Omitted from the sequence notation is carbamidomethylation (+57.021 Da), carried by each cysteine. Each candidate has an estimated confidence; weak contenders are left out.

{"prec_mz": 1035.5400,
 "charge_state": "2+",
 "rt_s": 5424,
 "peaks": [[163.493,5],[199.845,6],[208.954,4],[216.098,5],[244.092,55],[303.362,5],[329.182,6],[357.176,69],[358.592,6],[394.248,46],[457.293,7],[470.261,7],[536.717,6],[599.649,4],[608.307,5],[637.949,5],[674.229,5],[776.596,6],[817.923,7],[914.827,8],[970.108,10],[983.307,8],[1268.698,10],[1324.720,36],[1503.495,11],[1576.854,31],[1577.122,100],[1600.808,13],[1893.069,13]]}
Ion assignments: 216.098 is a2, 244.092 is b2, 329.182 is a3, 357.176 is b3, 470.261 is b4, 1324.720 is y12, 1600.808 is y14
Matches: {"NELIFEGPFVDVVTSYIK": "about even"}

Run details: The sample was prepared from Schistosoma mansoni. Conditions of this sample: material: esophageal fragment of adult worm; time: adult, 45 days after mouse infection. The enzyme used for digestion was trypsin. The spectra were recorded on Q Exactive HF.